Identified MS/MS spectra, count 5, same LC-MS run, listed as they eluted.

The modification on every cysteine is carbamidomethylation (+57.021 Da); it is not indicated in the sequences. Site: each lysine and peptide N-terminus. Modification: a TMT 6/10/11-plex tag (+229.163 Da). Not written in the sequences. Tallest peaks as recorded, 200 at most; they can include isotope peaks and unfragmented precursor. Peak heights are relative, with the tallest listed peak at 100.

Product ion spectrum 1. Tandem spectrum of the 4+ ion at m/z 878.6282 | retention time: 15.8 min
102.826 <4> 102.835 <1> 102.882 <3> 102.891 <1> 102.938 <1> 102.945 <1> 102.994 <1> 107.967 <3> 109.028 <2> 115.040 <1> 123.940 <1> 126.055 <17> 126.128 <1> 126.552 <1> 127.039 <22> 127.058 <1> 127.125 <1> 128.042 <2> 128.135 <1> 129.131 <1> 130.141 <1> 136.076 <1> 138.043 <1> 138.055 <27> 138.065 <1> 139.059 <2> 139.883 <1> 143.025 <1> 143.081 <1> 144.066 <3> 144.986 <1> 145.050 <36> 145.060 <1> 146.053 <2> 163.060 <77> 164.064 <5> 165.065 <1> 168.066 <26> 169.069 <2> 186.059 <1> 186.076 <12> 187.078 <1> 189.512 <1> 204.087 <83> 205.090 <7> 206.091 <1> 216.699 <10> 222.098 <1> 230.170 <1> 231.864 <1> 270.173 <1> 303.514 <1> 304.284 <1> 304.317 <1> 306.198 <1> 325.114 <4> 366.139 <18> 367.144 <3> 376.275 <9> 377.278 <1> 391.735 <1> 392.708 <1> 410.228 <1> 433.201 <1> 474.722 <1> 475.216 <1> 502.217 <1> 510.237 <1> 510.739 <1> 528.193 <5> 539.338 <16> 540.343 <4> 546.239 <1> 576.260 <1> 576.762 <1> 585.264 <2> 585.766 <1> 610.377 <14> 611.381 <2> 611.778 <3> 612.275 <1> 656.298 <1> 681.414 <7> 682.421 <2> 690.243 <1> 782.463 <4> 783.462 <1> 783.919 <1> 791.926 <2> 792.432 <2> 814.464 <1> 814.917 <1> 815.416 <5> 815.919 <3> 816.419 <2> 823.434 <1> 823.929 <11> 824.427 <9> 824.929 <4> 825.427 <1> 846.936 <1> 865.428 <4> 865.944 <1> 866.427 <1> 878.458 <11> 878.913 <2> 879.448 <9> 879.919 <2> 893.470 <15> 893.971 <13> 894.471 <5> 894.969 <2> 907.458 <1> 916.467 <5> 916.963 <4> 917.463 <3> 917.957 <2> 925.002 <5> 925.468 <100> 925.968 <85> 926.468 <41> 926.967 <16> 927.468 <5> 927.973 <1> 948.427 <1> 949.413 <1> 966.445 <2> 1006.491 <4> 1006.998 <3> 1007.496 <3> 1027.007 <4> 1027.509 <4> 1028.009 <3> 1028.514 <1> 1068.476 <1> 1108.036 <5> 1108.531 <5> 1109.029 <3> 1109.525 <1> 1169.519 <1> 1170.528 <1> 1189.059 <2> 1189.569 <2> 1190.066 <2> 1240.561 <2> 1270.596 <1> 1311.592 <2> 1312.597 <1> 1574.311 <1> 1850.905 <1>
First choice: AM(+15.99)SSN(+1864.63)ETAAYK
Match probability: 0.90
Assigned peaks:
| m/z | ion |
|---|---|
| 126.128 | reporter ion |
| 127.125 | reporter ion |
| 128.135 | reporter ion |
| 129.131 | reporter ion |
| 130.141 | reporter ion |
| 136.076 | imm. Y |
| 138.055 | HexNAc fragment |
| 139.059 | HexNAc fragment isotope |
| 143.081 | internal AA |
| 144.066 | HexNAc fragment |
| 168.066 | HexNAc-2H2O |
| 169.069 | HexNAc-2H2O isotope |
| 186.076 | HexNAc-H2O |
| 187.078 | HexNAc-H2O isotope |
| 204.087 | HexNAc |
| 205.090 | HexNAc isotope |
| 206.091 | HexNAc 2nd isotope |
| 230.170 | whole tag |
| 270.173 | y2++ |
| 366.139 | HexHexNAc |
| 367.144 | HexHexNAc isotope |
| 376.275 | y1+ |
| 377.278 | y1+ isotope |
| 528.193 | Hex2HexNAc |
| 539.338 | y2+ |
| 540.343 | y2+ isotope |
| 610.377 | y3+ |
| 611.381 | y3+ isotope |
| 681.414 | y4+ |
| 682.421 | y4+ isotope |
| 782.463 | y5+ |
| 783.462 | y5+ isotope |
| 823.929 | Y0++ |
| 824.427 | Y0++ isotope |
| 824.929 | Y0++ 2nd isotope |
| 825.427 | Y0++ 3rd isotope |
| 925.468 | Y1++ |
| 925.968 | Y1++ isotope |
| 926.468 | Y1++ 2nd isotope |
| 926.967 | Y1++ 3rd isotope |
| 948.427 | b7-H2O+ |
| 966.445 | b7+ |
| 1027.007 | Y2++ |
| 1027.509 | Y2++ isotope |
| 1028.009 | Y2++ 2nd isotope |
| 1028.514 | Y2++ 3rd isotope |
| 1108.036 | Y3++ |
| 1108.531 | Y3++ isotope |
| 1109.029 | Y3++ 2nd isotope |
| 1109.525 | Y3++ 3rd isotope |
| 1189.059 | Y4++ |
| 1189.569 | Y4++ isotope |
| 1190.066 | Y4++ 2nd isotope |

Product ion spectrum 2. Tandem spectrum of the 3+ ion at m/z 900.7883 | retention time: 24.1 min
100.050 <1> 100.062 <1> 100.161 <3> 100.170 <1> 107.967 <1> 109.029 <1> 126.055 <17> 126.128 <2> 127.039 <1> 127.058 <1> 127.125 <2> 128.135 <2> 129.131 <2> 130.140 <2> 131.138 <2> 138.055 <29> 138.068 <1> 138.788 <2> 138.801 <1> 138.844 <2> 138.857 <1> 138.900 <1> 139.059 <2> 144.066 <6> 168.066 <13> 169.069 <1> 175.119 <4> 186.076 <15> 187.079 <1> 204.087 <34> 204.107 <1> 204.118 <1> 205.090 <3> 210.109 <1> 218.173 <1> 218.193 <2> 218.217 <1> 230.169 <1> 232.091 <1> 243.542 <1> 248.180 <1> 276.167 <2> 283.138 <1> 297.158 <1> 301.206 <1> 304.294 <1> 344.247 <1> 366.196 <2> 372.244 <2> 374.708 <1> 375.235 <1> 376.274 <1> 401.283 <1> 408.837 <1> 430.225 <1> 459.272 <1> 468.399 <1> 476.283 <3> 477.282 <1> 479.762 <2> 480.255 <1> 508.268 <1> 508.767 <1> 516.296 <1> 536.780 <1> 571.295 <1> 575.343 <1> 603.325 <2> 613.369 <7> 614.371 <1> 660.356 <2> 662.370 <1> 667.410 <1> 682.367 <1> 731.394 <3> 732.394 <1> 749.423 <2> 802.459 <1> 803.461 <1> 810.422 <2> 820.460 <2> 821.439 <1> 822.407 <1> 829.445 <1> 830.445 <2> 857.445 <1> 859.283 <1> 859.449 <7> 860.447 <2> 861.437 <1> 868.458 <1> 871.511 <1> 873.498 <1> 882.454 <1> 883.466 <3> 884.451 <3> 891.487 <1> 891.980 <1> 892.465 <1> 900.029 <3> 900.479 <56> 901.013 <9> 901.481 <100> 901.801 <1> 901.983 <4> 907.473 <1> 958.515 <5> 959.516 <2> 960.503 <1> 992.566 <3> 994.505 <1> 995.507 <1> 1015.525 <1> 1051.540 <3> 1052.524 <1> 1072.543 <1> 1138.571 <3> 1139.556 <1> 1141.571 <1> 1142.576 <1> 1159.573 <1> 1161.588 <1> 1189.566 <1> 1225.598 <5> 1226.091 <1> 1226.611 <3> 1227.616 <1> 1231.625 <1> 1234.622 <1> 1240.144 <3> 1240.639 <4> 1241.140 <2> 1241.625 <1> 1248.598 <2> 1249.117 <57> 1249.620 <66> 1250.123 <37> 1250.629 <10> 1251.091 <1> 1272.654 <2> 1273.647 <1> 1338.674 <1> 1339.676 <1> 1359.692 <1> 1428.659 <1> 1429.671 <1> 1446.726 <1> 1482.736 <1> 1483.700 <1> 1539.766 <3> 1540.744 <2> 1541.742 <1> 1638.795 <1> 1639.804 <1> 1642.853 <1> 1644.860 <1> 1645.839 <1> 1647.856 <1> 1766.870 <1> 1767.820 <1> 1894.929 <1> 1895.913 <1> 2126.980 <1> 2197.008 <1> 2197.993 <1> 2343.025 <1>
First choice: AASGSGAQVGGSISSGSSASSVTVTR with O-linked sugar of composition HexNAc1 (+203.079 Da); the site is not settled
Match probability: 0.90
Assigned peaks:
| m/z | ion |
|---|---|
| 126.128 | reporter ion |
| 127.125 | reporter ion |
| 128.135 | reporter ion |
| 129.131 | reporter ion |
| 130.140 | reporter ion |
| 131.138 | reporter ion |
| 138.055 | HexNAc fragment |
| 144.066 | HexNAc fragment |
| 168.066 | HexNAc-2H2O |
| 169.069 | HexNAc-2H2O isotope |
| 175.119 | y1+ |
| 186.076 | HexNAc-H2O |
| 187.079 | HexNAc-H2O isotope |
| 204.087 | HexNAc |
| 205.090 | HexNAc isotope |
| 230.169 | whole tag |
| 232.091 | internal SGS |
| 276.167 | y2+ |
| 301.206 | b1+ |
| 372.244 | b2+ |
| 375.235 | y3+ |
| 459.272 | b3+ |
| 476.283 | y4+ |
| 477.282 | y4+ isotope |
| 516.296 | b4+ |
| 575.343 | y5+ |
| 603.325 | b5+ |
| 660.356 | b6+ |
| 662.370 | y6+ |
| 731.394 | b7+ |
| 732.394 | b7+ isotope |
| 749.423 | y7+ |
| 820.460 | y8+ |
| 859.449 | b8+ |
| 860.447 | b8+ isotope |
| 907.473 | y9+ |
| 958.515 | b9+ |
| 959.516 | b9+ isotope |
| 994.505 | y10+ |
| 995.507 | y10+ isotope |
| 1015.525 | b10+ |
| 1051.540 | y11+ |
| 1072.543 | b11+ |
| 1138.571 | y12+ |
| 1141.571 | b12-H2O+ |
| 1142.576 | b12-H2O+ isotope |
| 1159.573 | b12+ |
| 1225.598 | y13+ |
| 1226.611 | y13+ isotope |
| 1227.616 | y13+ 2nd isotope |
| 1249.117 | Y0++ |
| 1249.620 | Y0++ isotope |
| 1250.123 | Y0++ 2nd isotope |
| 1250.629 | Y0++ 3rd isotope |
| 1272.654 | b13+ |
| 1273.647 | b13+ isotope |
| 1338.674 | y14+ |
| 1339.676 | y14+ isotope |
| 1359.692 | b14+ |
| 1446.726 | b15+ |
| 1482.736 | y16+ |
| 1539.766 | y17+ |
| 1766.870 | y19+ |

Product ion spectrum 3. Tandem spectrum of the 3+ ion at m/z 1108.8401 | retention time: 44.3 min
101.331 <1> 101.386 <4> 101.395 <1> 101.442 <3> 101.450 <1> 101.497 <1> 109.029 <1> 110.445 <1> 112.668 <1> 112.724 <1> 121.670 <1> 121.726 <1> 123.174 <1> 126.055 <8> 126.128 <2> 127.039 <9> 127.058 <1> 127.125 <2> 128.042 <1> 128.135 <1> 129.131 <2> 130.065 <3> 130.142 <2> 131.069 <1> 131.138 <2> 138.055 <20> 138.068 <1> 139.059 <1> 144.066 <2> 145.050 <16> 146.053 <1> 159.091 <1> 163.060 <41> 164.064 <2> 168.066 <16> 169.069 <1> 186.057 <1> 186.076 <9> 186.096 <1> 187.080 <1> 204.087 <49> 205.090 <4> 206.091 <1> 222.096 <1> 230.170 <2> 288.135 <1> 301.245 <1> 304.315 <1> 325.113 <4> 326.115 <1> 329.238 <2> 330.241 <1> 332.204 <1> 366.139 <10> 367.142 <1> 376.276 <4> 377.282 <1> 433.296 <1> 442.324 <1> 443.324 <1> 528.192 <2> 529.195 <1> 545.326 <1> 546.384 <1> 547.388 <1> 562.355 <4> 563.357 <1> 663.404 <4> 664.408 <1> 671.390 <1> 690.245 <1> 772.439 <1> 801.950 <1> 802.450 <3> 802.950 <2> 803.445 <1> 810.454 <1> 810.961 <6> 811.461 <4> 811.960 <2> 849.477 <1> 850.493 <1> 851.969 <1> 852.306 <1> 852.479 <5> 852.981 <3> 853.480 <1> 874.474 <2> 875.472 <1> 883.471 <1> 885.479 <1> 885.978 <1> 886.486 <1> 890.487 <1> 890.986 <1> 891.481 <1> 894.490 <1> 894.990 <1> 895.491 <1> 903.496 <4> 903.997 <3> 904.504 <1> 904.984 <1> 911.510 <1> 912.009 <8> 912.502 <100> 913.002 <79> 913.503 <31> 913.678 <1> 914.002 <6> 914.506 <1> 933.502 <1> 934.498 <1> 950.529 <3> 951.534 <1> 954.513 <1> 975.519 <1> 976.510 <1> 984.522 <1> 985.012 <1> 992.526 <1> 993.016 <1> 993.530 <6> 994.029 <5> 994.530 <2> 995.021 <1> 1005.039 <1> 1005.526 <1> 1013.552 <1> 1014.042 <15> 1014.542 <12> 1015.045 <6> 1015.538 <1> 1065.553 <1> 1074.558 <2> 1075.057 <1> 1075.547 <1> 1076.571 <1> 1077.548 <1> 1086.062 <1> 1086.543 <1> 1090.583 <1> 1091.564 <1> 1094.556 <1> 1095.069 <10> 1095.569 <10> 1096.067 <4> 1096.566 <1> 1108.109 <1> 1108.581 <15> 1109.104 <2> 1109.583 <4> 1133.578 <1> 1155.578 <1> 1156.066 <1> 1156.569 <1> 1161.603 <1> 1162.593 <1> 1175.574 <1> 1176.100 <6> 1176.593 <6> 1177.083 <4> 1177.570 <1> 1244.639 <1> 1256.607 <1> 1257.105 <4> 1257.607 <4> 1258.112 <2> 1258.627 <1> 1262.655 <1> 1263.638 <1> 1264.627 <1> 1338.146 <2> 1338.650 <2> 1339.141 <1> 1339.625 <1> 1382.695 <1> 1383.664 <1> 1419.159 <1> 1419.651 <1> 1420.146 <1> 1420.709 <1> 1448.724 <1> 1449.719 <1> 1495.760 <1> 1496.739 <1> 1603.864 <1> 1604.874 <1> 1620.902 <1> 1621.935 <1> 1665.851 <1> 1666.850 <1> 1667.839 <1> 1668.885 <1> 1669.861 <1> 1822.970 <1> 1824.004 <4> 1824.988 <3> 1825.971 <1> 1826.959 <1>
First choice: VIN(+1702.58)DTWTWK at M+1
Match probability: 0.90
Assigned peaks:
| m/z | ion |
|---|---|
| 126.128 | reporter ion |
| 127.125 | reporter ion |
| 128.135 | reporter ion |
| 129.131 | reporter ion |
| 130.142 | reporter ion |
| 131.138 | reporter ion |
| 138.055 | HexNAc fragment |
| 139.059 | HexNAc fragment isotope |
| 144.066 | HexNAc fragment |
| 159.091 | imm. W |
| 168.066 | HexNAc-2H2O |
| 169.069 | HexNAc-2H2O isotope |
| 186.076 | HexNAc-H2O |
| 187.080 | HexNAc-H2O isotope |
| 204.087 | HexNAc |
| 205.090 | HexNAc isotope |
| 206.091 | HexNAc 2nd isotope |
| 230.170 | whole tag |
| 288.135 | internal TW |
| 329.238 | b1+ |
| 330.241 | b1+ isotope |
| 366.139 | HexHexNAc |
| 367.142 | HexHexNAc isotope |
| 376.276 | y1+ |
| 377.282 | y1+ isotope |
| 442.324 | b2+ |
| 443.324 | b2+ isotope |
| 528.192 | Hex2HexNAc |
| 529.195 | Hex2HexNAc isotope |
| 562.355 | y2+ |
| 563.357 | y2+ isotope |
| 663.404 | y3+ |
| 664.408 | y3+ isotope |
| 810.961 | Y0++ |
| 811.461 | Y0++ isotope |
| 811.960 | Y0++ 2nd isotope |
| 849.477 | y4+ |
| 912.502 | Y1++ |
| 913.002 | Y1++ isotope |
| 913.503 | Y1++ 2nd isotope |
| 914.002 | Y1++ 3rd isotope |
| 950.529 | y5+ |
| 951.534 | y5+ isotope |
| 1014.042 | Y2++ |
| 1014.542 | Y2++ isotope |
| 1015.045 | Y2++ 2nd isotope |
| 1015.538 | Y2++ 3rd isotope |
| 1095.069 | Y3++ |
| 1095.569 | Y3++ isotope |
| 1096.067 | Y3++ 2nd isotope |
| 1096.566 | Y3++ 3rd isotope |
| 1176.100 | Y4++ |
| 1176.593 | Y4++ isotope |
| 1620.902 | Y0+ |
| 1824.004 | Y1+ |

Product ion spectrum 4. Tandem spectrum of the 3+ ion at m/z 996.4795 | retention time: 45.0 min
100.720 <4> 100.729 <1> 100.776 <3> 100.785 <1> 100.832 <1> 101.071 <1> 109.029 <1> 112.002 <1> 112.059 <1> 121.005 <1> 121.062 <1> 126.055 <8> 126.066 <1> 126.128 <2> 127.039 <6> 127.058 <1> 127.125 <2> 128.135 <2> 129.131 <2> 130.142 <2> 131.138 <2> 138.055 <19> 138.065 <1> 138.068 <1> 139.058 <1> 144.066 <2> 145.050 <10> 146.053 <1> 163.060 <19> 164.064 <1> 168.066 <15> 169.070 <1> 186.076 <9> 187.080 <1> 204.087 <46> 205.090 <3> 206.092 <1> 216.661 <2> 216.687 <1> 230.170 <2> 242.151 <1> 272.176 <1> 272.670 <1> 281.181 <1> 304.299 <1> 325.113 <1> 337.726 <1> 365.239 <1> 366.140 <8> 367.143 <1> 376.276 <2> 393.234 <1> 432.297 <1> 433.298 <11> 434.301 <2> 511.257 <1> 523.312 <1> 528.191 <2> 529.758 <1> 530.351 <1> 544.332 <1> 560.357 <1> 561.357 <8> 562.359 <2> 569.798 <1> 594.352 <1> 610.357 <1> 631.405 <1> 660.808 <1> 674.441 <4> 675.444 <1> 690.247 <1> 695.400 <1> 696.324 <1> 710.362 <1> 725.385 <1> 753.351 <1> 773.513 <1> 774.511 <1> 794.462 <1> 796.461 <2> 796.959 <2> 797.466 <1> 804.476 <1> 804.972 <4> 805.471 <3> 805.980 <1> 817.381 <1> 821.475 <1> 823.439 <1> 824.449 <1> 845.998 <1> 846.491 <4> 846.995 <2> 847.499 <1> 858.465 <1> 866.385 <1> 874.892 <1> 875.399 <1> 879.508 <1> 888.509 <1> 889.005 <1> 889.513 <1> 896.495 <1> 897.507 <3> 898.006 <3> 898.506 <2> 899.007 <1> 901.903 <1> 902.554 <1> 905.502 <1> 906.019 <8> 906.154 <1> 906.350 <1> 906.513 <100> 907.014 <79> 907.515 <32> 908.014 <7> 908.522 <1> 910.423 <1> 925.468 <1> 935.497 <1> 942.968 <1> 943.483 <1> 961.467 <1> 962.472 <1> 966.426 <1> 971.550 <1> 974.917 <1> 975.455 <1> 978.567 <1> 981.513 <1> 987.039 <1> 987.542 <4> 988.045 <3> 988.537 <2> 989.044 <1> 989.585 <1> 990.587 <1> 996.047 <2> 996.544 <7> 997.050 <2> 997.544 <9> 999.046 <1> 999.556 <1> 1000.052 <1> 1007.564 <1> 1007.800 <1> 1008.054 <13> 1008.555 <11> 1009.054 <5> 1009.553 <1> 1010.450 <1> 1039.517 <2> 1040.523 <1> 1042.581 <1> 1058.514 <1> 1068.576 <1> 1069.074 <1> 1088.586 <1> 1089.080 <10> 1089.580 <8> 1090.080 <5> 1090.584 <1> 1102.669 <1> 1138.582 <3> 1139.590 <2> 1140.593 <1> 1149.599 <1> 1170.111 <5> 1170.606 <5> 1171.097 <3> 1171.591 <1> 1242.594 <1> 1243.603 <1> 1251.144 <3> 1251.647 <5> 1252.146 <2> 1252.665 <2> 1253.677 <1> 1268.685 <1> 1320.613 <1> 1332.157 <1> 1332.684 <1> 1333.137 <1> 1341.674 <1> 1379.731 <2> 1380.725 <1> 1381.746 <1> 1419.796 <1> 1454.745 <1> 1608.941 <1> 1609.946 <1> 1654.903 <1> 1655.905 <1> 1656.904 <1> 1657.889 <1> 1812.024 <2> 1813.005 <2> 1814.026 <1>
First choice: YN(+1378.48)LSEVLQGK
Match probability: 0.90
Assigned peaks:
| m/z | ion |
|---|---|
| 101.071 | imm. Q |
| 126.128 | reporter ion |
| 127.125 | reporter ion |
| 128.135 | reporter ion |
| 129.131 | reporter ion |
| 130.142 | reporter ion |
| 131.138 | reporter ion |
| 138.055 | HexNAc fragment |
| 139.058 | HexNAc fragment isotope |
| 144.066 | HexNAc fragment |
| 168.066 | HexNAc-2H2O |
| 169.070 | HexNAc-2H2O isotope |
| 186.076 | HexNAc-H2O |
| 187.080 | HexNAc-H2O isotope |
| 204.087 | HexNAc |
| 205.090 | HexNAc isotope |
| 206.092 | HexNAc 2nd isotope |
| 230.170 | whole tag |
| 242.151 | internal LQ |
| 366.140 | HexHexNAc |
| 367.143 | HexHexNAc isotope |
| 376.276 | y1+ |
| 433.298 | y2+ |
| 434.301 | y2+ isotope |
| 528.191 | Hex2HexNAc |
| 561.357 | y3+ |
| 562.359 | y3+ isotope |
| 674.441 | y4+ |
| 675.444 | y4+ isotope |
| 773.513 | y5+ |
| 774.511 | y5+ isotope |
| 804.972 | Y0++ |
| 805.471 | Y0++ isotope |
| 805.980 | Y0++ 2nd isotope |
| 906.513 | Y1++ |
| 907.014 | Y1++ isotope |
| 907.515 | Y1++ 2nd isotope |
| 908.014 | Y1++ 3rd isotope |
| 989.585 | y7+ |
| 990.587 | y7+ isotope |
| 1008.054 | Y2++ |
| 1008.555 | Y2++ isotope |
| 1009.054 | Y2++ 2nd isotope |
| 1009.553 | Y2++ 3rd isotope |
| 1089.080 | Y3++ |
| 1089.580 | Y3++ isotope |
| 1090.080 | Y3++ 2nd isotope |
| 1090.584 | Y3++ 3rd isotope |
| 1170.111 | Y4++ |
| 1170.606 | Y4++ isotope |
| 1171.097 | Y4++ 2nd isotope |
| 1171.591 | Y4++ 3rd isotope |
| 1251.144 | Y5++ |
| 1251.647 | Y5++ isotope |
| 1252.146 | Y5++ 2nd isotope |
| 1812.024 | Y1+ |

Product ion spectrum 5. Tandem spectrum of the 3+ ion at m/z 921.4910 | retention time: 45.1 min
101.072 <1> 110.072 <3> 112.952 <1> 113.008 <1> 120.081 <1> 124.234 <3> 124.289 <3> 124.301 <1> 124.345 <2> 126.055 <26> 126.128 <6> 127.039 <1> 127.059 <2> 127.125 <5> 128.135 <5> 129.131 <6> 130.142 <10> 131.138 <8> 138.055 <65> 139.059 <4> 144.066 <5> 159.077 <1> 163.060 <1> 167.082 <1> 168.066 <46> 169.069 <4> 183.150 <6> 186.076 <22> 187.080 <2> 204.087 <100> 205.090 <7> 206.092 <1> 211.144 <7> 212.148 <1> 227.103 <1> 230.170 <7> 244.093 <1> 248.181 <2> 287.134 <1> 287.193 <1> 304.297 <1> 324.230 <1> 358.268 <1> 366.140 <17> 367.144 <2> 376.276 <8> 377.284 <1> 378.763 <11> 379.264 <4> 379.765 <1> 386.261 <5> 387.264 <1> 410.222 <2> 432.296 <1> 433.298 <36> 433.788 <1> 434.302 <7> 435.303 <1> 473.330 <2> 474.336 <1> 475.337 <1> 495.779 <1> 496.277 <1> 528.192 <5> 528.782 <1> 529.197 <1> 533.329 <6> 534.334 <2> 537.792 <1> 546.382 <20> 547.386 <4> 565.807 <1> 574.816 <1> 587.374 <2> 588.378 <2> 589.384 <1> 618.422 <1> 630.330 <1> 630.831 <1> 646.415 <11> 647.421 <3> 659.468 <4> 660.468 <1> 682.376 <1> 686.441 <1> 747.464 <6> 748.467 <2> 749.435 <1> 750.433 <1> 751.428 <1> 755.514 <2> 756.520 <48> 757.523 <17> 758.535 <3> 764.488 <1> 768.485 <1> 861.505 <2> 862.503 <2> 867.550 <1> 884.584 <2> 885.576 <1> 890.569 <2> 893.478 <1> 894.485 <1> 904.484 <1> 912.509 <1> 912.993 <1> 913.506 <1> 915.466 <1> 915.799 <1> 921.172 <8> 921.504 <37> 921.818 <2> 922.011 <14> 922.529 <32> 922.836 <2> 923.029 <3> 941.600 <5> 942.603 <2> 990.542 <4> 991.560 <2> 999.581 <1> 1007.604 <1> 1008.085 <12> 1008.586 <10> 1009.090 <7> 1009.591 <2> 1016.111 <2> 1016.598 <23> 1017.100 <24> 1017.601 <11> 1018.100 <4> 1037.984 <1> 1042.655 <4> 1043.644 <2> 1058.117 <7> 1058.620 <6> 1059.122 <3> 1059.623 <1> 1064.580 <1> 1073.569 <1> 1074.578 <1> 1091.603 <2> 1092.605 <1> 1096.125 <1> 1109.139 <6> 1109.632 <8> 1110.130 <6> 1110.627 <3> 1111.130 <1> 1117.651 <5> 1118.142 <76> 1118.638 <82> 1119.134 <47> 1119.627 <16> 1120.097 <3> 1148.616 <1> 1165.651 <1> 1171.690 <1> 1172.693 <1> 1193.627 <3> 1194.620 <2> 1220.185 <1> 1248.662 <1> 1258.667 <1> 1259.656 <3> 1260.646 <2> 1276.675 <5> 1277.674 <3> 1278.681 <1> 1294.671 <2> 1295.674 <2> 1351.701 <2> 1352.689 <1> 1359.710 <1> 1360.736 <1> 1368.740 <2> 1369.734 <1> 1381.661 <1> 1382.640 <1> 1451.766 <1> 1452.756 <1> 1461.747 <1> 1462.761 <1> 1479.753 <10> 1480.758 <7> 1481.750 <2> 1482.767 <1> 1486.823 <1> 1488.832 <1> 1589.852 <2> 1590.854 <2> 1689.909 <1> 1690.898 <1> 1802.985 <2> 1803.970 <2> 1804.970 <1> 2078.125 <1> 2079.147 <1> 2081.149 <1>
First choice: GVFITN(+730.26)ETGQPLIGK
Match probability: 0.90
Assigned peaks:
| m/z | ion |
|---|---|
| 101.072 | imm. Q |
| 126.128 | reporter ion |
| 127.125 | reporter ion |
| 128.135 | reporter ion |
| 129.131 | reporter ion |
| 130.142 | reporter ion |
| 131.138 | reporter ion |
| 138.055 | HexNAc fragment |
| 139.059 | HexNAc fragment isotope |
| 144.066 | HexNAc fragment |
| 159.077 | internal TG |
| 168.066 | HexNAc-2H2O |
| 169.069 | HexNAc-2H2O isotope |
| 183.150 | internal PL-CO |
| 186.076 | HexNAc-H2O |
| 187.080 | HexNAc-H2O isotope |
| 204.087 | HexNAc |
| 205.090 | HexNAc isotope |
| 206.092 | HexNAc 2nd isotope |
| 211.144 | internal PL |
| 212.148 | internal PL isotope |
| 230.170 | whole tag |
| 244.093 | internal NE |
| 287.134 | internal TGQ |
| 324.230 | internal PLI |
| 358.268 | a2+ |
| 366.140 | HexHexNAc |
| 367.144 | HexHexNAc isotope |
| 376.276 | y1+ |
| 378.763 | y5++ |
| 379.264 | y5++ isotope |
| 379.765 | y5++ 2nd isotope |
| 386.261 | b2+ |
| 387.264 | b2+ isotope |
| 433.298 | y2+ |
| 434.302 | y2+ isotope |
| 435.303 | y2+ 2nd isotope |
| 528.192 | Hex2HexNAc |
| 529.197 | Hex2HexNAc isotope |
| 533.329 | b3+ |
| 534.334 | b3+ isotope |
| 546.382 | y3+ |
| 547.386 | y3+ isotope |
| 618.422 | a4+ |
| 646.415 | b4+ |
| 647.421 | b4+ isotope |
| 659.468 | y4+ |
| 660.468 | y4+ isotope |
| 747.464 | b5+ |
| 748.467 | b5+ isotope |
| 756.520 | y5+ |
| 757.523 | y5+ isotope |
| 861.505 | b6+ |
| 862.503 | b6+ isotope |
| 884.584 | y6+ |
| 941.600 | y7+ |
| 942.603 | y7+ isotope |
| 990.542 | b7+ |
| 1016.598 | Y0++ |
| 1017.100 | Y0++ isotope |
| 1017.601 | Y0++ 2nd isotope |
| 1018.100 | Y0++ 3rd isotope |
| 1042.655 | y8+ |
| 1074.578 | b8-NH3+ |
| 1091.603 | b8+ |
| 1092.605 | b8+ isotope |
| 1118.142 | Y1++ |
| 1118.638 | Y1++ isotope |
| 1119.134 | Y1++ 2nd isotope |
| 1119.627 | Y1++ 3rd isotope |
| 1148.616 | b9+ |
| 1259.656 | b10-NH3+ |
| 1276.675 | b10+ |
| 1277.674 | b10+ isotope |
| 1278.681 | b10+ 2nd isotope |

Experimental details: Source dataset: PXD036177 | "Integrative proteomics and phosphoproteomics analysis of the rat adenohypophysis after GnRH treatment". Sample: Rattus norvegicus. Sample conditions: material: adenohypophysis; multiplexed conditions: negative control and GnRH (gonadorelin) treated. The proteins were cleaved with trypsin. Instrument: Q Exactive HF; fragmentation: HCD.